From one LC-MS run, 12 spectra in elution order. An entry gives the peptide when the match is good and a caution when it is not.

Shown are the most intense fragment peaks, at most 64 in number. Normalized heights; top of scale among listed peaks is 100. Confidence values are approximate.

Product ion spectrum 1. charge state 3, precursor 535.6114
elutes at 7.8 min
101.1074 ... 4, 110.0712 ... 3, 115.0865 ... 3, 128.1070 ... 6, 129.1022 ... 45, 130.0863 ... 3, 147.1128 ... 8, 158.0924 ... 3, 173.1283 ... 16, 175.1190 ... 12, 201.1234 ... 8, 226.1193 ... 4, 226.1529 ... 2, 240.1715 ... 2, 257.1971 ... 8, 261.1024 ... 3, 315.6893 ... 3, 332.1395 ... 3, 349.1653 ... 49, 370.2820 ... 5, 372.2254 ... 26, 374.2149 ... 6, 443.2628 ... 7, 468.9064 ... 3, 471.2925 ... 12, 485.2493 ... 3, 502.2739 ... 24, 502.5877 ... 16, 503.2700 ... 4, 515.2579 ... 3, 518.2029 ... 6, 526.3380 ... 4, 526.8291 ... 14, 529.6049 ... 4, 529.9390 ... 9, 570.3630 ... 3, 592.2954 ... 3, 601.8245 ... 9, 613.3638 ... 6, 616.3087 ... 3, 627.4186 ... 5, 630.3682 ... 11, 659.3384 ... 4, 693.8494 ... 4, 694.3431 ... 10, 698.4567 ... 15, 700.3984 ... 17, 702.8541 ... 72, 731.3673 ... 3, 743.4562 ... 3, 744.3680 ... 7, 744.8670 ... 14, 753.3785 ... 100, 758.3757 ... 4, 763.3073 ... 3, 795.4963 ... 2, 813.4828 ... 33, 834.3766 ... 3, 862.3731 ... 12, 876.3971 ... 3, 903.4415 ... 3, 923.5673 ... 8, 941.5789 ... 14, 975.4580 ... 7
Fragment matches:
- y1, 175.1190
- y3, 374.2149
- y4, 502.2739
- y5, 630.3682
- y5^2, 315.6893
- y6, 743.4562
- y6^2, 372.2254
- y9^2, 601.8245
- y10^2, 659.3384
- y11^2, 702.8541
- y11^3, 468.9064
- y12^2, 753.3785
- y12^3, 502.5877
- b2, 201.1234
- b7, 862.3731
- b8, 975.4580
- b10^2, 616.3087
- y1-NH3, 158.0924
- y4-NH3, 485.2493
- y8-NH3^2, 515.2579
- y11-H2O^2, 693.8494
- y11-NH3^2, 694.3431
- y12-H2O^2, 744.3680
- y12-NH3^2, 744.8670
- a2, 173.1283
- a7, 834.3766
- precursor-H2O^3, 529.6049
- precursor-NH3^3, 529.9390
- immonium K, 101.1074
What it could be: {"VTSDRC(pam)ELKQQAR": 0.70}
Measured neutral mass: 1603.812 Da

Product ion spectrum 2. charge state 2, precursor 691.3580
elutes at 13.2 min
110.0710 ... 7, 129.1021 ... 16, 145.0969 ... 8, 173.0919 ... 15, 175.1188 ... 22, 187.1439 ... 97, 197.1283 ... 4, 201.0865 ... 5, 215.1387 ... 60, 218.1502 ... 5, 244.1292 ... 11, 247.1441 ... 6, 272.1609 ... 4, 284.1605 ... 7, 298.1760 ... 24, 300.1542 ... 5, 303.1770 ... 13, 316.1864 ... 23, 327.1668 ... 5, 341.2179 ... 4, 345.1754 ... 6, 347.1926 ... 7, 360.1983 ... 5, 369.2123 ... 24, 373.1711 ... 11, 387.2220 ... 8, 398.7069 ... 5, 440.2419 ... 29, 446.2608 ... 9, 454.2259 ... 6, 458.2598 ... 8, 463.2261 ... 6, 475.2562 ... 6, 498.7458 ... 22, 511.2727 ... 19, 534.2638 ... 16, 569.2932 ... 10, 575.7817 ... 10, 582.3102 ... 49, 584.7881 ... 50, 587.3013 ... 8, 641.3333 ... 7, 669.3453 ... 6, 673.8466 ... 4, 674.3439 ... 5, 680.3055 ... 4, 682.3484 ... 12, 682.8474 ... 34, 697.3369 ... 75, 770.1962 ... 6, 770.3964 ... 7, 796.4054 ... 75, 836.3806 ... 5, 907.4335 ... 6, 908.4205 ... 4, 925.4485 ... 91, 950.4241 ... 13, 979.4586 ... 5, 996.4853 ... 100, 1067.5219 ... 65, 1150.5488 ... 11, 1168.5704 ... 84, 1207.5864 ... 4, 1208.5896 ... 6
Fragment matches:
- y1, 175.1188
- y2, 303.1770
- y3, 360.1983
- b2, 215.1387
- b10, 1207.5864
- y6-NH3, 836.3806
- y7-NH3, 950.4241
- y9-NH3, 1150.5488
- b2-H2O, 197.1283
- b3-H2O, 284.1605
- a2, 187.1439
- precursor-H2O^2, 682.3484
- b10+i, 1208.5896
What it could be: {"LTSINC(pam)YRGQR": 0.40}
Measured neutral mass: 1380.701 Da

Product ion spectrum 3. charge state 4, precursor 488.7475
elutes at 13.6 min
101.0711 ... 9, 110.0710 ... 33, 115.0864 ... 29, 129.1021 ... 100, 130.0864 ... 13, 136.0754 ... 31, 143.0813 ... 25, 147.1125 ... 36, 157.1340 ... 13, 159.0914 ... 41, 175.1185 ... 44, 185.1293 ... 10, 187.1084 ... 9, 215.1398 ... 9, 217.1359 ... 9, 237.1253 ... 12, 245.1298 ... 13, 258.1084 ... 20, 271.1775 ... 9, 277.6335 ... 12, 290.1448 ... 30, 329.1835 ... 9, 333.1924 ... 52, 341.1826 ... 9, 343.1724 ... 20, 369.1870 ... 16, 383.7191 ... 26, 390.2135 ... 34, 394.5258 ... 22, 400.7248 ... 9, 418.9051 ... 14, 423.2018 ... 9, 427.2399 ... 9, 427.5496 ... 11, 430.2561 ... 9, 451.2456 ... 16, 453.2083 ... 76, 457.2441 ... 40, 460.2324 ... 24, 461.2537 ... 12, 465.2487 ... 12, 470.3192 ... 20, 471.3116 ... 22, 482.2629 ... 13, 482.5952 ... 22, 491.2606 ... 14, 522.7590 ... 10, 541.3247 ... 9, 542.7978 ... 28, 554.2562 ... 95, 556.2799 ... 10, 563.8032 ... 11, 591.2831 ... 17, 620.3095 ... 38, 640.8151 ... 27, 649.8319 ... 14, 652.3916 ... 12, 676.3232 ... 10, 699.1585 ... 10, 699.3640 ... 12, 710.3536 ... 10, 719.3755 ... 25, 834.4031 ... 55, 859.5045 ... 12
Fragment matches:
- y1, 175.1185
- y2, 290.1448
- y3, 453.2083
- y4, 554.2562
- y4^2, 277.6335
- y6, 710.3536
- b4, 423.2018
- b10^2, 563.8032
- b12^2, 649.8319
- b13^2, 699.3640
- b12-H2O^2, 640.8151
- immonium H, 110.0710
- immonium Y, 136.0754
What it could be: {"DGIHKVNYKADGVTYDR at M+1": 0.99}
Formula: C85H131N25O28
Measured neutral mass: 1950.961 Da (M+1 peak)
Stretches of unproven order: D1-H4, K5-A10

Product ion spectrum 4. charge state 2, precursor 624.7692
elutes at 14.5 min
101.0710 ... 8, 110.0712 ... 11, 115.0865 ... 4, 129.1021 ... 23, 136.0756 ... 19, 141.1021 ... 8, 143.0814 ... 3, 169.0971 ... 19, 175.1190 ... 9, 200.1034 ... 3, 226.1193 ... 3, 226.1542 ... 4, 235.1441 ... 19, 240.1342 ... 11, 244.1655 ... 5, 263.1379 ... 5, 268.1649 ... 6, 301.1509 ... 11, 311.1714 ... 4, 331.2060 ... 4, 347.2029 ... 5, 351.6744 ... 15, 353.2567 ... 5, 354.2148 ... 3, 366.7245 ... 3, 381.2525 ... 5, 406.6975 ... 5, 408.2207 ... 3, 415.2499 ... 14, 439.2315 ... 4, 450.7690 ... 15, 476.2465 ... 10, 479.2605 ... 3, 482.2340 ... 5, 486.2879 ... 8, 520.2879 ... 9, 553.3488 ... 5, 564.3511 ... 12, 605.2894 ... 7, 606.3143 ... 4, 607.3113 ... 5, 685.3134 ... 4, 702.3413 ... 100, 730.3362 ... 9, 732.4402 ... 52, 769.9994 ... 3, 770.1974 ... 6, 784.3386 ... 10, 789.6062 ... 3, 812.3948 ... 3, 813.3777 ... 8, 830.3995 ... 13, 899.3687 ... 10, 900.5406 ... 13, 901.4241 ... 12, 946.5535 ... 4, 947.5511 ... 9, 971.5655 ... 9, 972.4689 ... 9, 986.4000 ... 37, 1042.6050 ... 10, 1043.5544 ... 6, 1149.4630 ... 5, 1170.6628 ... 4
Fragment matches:
- y1, 175.1190
- y4, 482.2340
- y7, 784.3386
- y8, 899.3687
- y9, 986.4000
- y10, 1149.4630
- b2, 263.1379
- a2, 235.1441
- immonium Y, 136.0756
What it could be: {"VYSN(deam)GNMYGSR": 0.85}
Formula: C52H77N15O19S
Measured neutral mass: 1247.524 Da
Stretches of unproven order: G5-M7, Y8-S10

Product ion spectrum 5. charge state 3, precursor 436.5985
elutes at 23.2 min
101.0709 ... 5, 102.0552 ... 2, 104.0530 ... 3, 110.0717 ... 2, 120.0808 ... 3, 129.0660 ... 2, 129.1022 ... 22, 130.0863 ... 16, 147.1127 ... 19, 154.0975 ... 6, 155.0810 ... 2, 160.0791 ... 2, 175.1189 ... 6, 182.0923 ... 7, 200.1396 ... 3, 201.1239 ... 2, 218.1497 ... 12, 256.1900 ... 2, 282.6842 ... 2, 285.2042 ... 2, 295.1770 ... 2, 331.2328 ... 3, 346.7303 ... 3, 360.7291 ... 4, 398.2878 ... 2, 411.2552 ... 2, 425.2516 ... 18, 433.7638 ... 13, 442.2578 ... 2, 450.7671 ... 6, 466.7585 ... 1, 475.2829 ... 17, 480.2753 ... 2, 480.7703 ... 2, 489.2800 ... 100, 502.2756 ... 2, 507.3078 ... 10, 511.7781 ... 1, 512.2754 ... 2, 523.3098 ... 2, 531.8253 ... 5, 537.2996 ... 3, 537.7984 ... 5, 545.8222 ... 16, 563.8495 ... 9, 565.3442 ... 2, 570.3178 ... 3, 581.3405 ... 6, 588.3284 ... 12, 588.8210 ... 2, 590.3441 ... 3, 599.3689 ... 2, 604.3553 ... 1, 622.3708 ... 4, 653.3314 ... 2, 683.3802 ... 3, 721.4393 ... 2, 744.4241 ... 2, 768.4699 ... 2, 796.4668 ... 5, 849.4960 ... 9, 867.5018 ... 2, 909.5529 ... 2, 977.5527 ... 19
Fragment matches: nothing assigned
What it could be: no confident match
Measured neutral mass: 1306.774 Da

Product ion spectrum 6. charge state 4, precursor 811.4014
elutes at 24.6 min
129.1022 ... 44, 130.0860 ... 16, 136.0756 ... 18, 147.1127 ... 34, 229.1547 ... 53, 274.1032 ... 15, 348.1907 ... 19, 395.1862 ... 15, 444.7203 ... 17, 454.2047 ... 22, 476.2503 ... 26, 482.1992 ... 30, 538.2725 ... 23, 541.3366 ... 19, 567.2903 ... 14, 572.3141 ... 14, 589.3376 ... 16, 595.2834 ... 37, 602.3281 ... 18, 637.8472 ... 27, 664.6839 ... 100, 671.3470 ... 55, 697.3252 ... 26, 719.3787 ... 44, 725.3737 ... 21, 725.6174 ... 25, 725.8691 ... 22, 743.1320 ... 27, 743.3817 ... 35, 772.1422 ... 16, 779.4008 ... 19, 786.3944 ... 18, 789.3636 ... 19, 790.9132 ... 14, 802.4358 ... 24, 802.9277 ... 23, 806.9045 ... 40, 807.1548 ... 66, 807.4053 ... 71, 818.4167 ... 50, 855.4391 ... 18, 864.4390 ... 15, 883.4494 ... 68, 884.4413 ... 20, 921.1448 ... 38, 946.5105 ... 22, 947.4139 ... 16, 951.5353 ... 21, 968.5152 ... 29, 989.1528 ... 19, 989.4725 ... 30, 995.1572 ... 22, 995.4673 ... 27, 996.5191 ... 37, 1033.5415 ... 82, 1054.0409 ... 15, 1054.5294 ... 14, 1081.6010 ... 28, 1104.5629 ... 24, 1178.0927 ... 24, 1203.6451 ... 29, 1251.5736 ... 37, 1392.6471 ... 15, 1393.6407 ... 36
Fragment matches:
- y1, 147.1127
- y14^2, 790.9132
- y15^2, 855.4391
- y18^2, 996.5191
- y18^3, 664.6839
- y19^2, 1054.0409
- y20^2, 1104.5629
- y21^2, 1178.0927
- y23^3, 864.4390
- y24^3, 883.4494
- y25^3, 921.1448
- y27^4, 743.1320
- b3, 274.1032
- b5, 482.1992
- b6, 595.2834
- b8, 789.3636
- b8^2, 395.1862
- b9^2, 444.7203
- b12, 1251.5736
- y1-H2O, 129.1022
- y1-NH3, 130.0860
- a5, 454.2047
- a6, 567.2903
- precursor-H2O^4, 806.9045
- precursor-NH3^4, 807.1548
- internal-VFT, 348.1907
- immonium Y, 136.0756
- y27^4+i, 743.3817
- precursor-NH3^4+i, 807.4053
What it could be: {"TGDAHLGHVFTDGPKEQGGLRYC(pam)INSASLK": 0.30}
Measured neutral mass: 3241.576 Da

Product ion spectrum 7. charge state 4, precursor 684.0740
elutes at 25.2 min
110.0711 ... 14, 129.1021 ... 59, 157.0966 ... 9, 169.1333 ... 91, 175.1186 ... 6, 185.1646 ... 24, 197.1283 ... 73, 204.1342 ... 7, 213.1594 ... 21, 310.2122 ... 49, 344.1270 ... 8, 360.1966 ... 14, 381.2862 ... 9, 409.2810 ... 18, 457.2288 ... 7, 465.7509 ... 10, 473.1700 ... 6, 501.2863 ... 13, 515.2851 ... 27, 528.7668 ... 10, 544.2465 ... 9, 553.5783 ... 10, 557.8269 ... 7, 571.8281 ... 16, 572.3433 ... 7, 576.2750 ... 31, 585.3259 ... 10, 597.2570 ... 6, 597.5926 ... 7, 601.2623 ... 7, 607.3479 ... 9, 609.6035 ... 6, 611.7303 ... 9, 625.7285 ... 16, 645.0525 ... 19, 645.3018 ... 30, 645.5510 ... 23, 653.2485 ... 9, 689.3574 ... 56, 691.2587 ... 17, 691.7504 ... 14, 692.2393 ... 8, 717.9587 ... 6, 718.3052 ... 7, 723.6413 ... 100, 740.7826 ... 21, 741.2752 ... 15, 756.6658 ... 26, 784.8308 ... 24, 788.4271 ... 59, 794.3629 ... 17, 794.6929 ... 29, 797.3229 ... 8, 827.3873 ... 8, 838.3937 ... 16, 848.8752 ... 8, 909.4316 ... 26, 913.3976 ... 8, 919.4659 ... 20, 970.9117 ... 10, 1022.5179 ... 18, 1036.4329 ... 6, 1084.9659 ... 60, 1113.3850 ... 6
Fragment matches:
- y1, 175.1186
- y3, 360.1966
- y5, 576.2750
- y6, 689.3574
- y7, 788.4271
- y8, 919.4659
- y9^2, 528.7668
- y17^2, 913.3976
- y18^2, 970.9117
- y19^2, 1036.4329
- y20^2, 1084.9659
- y20^3, 723.6413
- y21^3, 756.6658
- y22^3, 794.3629
- y23^3, 827.3873
- y24^4, 645.0525
- b2, 157.0966
- y15-H2O^2, 784.8308
- y16-H2O^2, 848.8752
- a2, 129.1021
- internal-VP-CO, 169.1333
- internal-VI-CO, 185.1646
- internal-VP, 197.1283
- internal-VI, 213.1594
- internal-PVI, 310.2122
- internal-PMD, 344.1270
- internal-VPVI, 409.2810
- immonium H, 110.0711
- y24^4+i, 645.3018
- y24^4+2i, 645.5510
- y22^3+i, 794.6929
What it could be: {"GVPVIVPMDE(-h2o)KGH(ox)CGGCHMVITDNAR": 0.55, "GVPVIVPMDE(-h2o)KGHCGGCH(ox)MVITDNAR": 0.15, "GVPVIVPM(ox)DE(-h2o)KGHCGGCHMVITDNAR": 0.05}
The site of the modification is ambiguous.
Measured neutral mass: 2732.267 Da

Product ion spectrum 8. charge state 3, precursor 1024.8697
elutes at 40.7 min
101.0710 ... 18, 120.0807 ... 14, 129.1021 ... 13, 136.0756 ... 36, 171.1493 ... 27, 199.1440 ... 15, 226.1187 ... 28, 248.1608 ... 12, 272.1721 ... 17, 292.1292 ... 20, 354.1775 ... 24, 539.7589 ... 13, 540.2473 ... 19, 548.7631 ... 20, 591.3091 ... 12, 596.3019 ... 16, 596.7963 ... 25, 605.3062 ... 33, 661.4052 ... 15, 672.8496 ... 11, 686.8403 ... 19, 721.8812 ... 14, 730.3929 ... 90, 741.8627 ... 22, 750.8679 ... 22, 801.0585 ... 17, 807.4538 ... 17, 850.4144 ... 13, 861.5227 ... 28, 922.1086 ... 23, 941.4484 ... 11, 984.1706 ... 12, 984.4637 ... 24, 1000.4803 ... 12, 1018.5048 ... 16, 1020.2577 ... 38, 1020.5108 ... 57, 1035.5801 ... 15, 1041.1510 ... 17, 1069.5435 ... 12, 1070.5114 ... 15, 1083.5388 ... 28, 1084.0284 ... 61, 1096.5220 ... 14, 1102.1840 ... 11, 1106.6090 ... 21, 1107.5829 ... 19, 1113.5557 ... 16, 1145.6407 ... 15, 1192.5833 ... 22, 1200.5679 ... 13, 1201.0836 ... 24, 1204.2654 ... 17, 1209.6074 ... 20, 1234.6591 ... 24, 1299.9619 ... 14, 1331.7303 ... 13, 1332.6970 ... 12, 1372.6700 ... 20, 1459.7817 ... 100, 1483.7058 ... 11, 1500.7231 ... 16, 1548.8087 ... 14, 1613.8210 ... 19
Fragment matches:
- y2, 248.1608
- y7, 807.4538
- y9, 1035.5801
- y10, 1106.6090
- y11, 1234.6591
- y13, 1459.7817
- y13^2, 730.3929
- b10, 1096.5220
- b10^2, 548.7631
- b11, 1209.6074
- b11^2, 605.3062
- b12, 1372.6700
- b12^2, 686.8403
- b13, 1500.7231
- b13^2, 750.8679
- b14, 1613.8210
- y1-H2O, 129.1021
- y13-NH3^2, 721.8812
- b4-H2O, 354.1775
- b10-H2O^2, 539.7589
- b10-NH3^2, 540.2473
- b11-NH3, 1192.5833
- b11-H2O^2, 596.3019
- b11-NH3^2, 596.7963
- b13-NH3, 1483.7058
- b13-H2O^2, 741.8627
- a1, 101.0710
- internal-PQ, 226.1187
- internal-YQ, 292.1292
- immonium F, 120.0807
- immonium Y, 136.0756
What it could be: {"QAATLVHC(pam)SNLYQIPQQADLAEFIVTK": 0.35}
Measured neutral mass: 3071.587 Da

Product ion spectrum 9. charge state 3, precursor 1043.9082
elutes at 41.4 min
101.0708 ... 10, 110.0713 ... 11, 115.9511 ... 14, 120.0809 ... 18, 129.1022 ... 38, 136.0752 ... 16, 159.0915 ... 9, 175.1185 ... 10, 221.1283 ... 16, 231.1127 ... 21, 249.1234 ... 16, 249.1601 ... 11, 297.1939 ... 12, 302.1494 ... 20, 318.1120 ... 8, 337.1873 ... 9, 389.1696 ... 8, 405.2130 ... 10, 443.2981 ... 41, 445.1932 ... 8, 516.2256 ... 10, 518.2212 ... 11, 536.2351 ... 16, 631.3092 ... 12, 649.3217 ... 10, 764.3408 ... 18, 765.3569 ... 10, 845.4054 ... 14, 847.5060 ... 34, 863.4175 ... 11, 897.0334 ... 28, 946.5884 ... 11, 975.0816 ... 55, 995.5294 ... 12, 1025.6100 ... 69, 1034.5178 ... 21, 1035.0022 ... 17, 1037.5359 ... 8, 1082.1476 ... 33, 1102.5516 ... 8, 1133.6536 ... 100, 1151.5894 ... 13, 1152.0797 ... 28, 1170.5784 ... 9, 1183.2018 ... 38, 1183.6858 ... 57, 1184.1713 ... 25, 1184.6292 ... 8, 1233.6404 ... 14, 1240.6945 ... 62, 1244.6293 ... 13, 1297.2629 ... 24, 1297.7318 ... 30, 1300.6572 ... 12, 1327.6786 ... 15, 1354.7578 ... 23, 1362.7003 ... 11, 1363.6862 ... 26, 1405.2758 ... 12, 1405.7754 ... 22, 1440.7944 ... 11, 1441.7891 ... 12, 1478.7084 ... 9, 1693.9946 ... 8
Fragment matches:
- y4, 443.2981
- y16, 1693.9946
- y16^2, 847.5060
- y17^2, 897.0334
- y19^2, 975.0816
- y20^2, 1025.6100
- y21^2, 1082.1476
- y22^2, 1133.6536
- y23^2, 1183.2018
- y24^2, 1240.6945
- y25^2, 1297.2629
- y26^2, 1354.7578
- y27^2, 1405.2758
- y28^2, 1440.7944
- b2, 249.1234
- b5, 536.2351
- b6, 649.3217
- b7, 764.3408
- b8, 863.4175
- y1-H2O, 129.1022
- b2-H2O, 231.1127
- b3-H2O, 302.1494
- b5-H2O, 518.2212
- b6-H2O, 631.3092
- b8-H2O, 845.4054
- a2, 221.1283
- internal-PAK, 297.1939
- internal-DVC, 318.1120
- internal-TATD, 389.1696
- internal-TDLD, 445.1932
- immonium F, 120.0809
- y27^2+i, 1405.7754
What it could be: {"FTATDLDVCITGVVPANVLREGTVTLPAKK at M+1": 0.90}
Formula: C139H234N36O43S
Measured neutral mass: 3128.703 Da (M+1 peak)
Stretches of unproven order: F1-T2, G12-V13, P15-L26, P27-K30

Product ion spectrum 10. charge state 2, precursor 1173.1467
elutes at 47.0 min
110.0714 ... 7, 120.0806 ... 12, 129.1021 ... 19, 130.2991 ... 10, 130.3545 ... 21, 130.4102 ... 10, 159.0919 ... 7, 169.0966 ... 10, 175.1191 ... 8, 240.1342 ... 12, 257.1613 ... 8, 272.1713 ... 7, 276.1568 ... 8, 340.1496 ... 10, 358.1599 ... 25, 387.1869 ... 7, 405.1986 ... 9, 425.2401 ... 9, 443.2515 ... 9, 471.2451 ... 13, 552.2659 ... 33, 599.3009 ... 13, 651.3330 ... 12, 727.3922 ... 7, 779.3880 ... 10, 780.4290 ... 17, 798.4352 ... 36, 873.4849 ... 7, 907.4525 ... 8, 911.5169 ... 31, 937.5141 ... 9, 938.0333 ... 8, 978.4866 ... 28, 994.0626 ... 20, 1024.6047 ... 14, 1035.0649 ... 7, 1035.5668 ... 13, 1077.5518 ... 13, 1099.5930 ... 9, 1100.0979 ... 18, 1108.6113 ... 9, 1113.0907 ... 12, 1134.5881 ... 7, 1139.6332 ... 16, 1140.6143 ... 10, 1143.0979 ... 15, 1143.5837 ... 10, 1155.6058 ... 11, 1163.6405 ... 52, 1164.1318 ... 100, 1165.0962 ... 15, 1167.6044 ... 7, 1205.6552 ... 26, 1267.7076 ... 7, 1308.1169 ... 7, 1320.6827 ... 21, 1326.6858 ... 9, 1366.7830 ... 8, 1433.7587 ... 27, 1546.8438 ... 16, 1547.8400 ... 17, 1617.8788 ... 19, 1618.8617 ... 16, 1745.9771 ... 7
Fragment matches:
- y2, 276.1568
- y3, 405.1986
- y4, 552.2659
- y5, 651.3330
- y6, 779.3880
- y7, 907.4525
- y8, 978.4866
- y9, 1077.5518
- y10, 1205.6552
- y11, 1320.6827
- y12, 1433.7587
- y13, 1546.8438
- y14, 1617.8788
- y15, 1745.9771
- y15^2, 873.4849
- y16^2, 937.5141
- y17^2, 994.0626
- b3, 358.1599
- b4, 471.2451
- b5, 599.3009
- b6, 727.3922
- b7, 798.4352
- b8, 911.5169
- b9, 1024.6047
- b10, 1139.6332
- b11, 1267.7076
- b12, 1366.7830
- b18^2, 1035.0649
- b19^2, 1099.5930
- y1-H2O, 129.1021
- y3-H2O, 387.1869
- b3-H2O, 340.1496
- b7-H2O, 780.4290
- a4, 443.2515
- precursor-H2O^2, 1163.6405
- precursor-NH3^2, 1164.1318
- internal-QK, 257.1613
- immonium F, 120.0806
- b18^2+i, 1035.5668
- b19^2+i, 1100.0979
- y13+i, 1547.8400
What it could be: {"ELDIQKAIIDKVAQQVFEEK at M+1": 0.99}
Formula: C105H174N26O34
Measured neutral mass: 2344.279 Da (M+1 peak)
Stretches of unproven order: E1-D3

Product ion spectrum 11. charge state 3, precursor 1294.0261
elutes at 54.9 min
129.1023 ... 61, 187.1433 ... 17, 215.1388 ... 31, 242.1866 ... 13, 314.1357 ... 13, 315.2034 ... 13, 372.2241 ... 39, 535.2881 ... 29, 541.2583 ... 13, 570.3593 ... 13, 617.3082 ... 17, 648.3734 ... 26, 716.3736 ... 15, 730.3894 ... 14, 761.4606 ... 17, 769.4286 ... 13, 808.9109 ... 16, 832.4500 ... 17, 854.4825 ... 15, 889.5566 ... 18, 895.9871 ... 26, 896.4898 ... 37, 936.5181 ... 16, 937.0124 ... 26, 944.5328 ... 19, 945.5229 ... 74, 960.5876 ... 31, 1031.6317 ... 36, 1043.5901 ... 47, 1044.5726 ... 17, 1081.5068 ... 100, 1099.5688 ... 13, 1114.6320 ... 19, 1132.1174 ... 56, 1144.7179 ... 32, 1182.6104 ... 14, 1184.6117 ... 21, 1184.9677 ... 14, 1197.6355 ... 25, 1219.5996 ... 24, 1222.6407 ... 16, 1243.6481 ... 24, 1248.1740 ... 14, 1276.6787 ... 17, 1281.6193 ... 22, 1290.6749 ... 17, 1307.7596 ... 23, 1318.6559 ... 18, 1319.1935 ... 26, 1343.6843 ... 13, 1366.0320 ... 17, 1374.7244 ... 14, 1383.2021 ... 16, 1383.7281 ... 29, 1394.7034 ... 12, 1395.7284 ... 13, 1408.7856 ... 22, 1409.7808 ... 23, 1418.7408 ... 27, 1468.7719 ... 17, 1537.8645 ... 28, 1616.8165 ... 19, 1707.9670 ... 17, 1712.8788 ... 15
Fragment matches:
- y3, 315.2034
- y4, 372.2241
- y5, 535.2881
- y6, 648.3734
- y7, 761.4606
- y8, 889.5566
- y9, 960.5876
- y10, 1031.6317
- y11, 1144.7179
- y12, 1307.7596
- y14, 1537.8645
- y14^2, 769.4286
- y16, 1707.9670
- y16^2, 854.4825
- y21^2, 1132.1174
- y22^2, 1197.6355
- y26^2, 1383.2021
- y27^2, 1418.7408
- y34^3, 1184.6117
- b2, 215.1388
- b5, 570.3593
- b7, 730.3894
- b9, 944.5328
- b10, 1043.5901
- b11, 1114.6320
- b16, 1616.8165
- b16^2, 808.9109
- y1-H2O, 129.1023
- a2, 187.1433
- internal-IK, 242.1866
- internal-PTD, 314.1357
What it could be: {"TLIKNGCTLVAEGANMPTDLEGIETYLAAKILYGPAK at M+1": 0.90}
Formula: C173H284N42O54S2
Measured neutral mass: 3879.056 Da (M+1 peak)
Stretches of unproven order: T1-L2, K4-N5, G6-C7, T8-L9, E12-N15, P17-E21, G22-I23, E24-T25, P35-K37

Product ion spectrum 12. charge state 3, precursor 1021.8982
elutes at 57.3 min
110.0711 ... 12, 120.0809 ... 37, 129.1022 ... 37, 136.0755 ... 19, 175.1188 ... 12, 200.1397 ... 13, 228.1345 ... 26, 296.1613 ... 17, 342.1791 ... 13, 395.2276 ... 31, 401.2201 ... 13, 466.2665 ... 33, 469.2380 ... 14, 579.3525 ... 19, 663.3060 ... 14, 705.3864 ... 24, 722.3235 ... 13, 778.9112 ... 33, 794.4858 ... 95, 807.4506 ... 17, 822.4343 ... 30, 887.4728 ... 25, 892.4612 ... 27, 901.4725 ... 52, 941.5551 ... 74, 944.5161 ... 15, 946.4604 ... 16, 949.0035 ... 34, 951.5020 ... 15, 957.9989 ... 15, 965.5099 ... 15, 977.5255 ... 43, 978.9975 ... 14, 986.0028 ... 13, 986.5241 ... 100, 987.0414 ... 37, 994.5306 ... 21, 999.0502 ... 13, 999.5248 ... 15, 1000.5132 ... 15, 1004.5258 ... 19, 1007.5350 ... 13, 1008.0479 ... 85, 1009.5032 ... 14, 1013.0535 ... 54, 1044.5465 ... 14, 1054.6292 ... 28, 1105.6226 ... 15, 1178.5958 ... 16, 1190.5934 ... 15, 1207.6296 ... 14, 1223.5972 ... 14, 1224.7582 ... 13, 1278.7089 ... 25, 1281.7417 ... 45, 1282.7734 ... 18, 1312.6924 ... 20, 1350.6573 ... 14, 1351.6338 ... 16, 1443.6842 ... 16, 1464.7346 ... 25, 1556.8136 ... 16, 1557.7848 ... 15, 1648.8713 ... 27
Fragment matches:
- y1, 175.1188
- y7, 794.4858
- y8, 941.5551
- y9, 1054.6292
- y11, 1224.7582
- b3, 401.2201
- b5, 663.3060
- b8, 946.4604
- immonium F, 120.0809
- immonium Y, 136.0755
What it could be: {"LLC(pam)MMPSVYNYGLILGGLLFPIAQLPR": 0.25, "LIC(pam)MMPSVYNYGLILGGLLFPIAQLPR": 0.10}
The sequence fits with Ile and with Leu.
Measured neutral mass: 3062.673 Da

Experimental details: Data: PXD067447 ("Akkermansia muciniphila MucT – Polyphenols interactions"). Biological source: Akkermansia muciniphila ATCC BAA-835. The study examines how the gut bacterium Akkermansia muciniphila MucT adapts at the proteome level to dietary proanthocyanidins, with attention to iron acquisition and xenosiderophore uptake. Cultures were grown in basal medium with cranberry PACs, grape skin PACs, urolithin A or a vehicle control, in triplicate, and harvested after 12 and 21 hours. Sample conditions: strain: MucT (ATCC BAA-835); material: cells; medium: basal medium; treatment: vehicle control; time: 21 h. Enzyme used for proteolysis: trypsin. Fragmentation was carried out by HCD, with Orbitrap Exploris 480 as the instrument.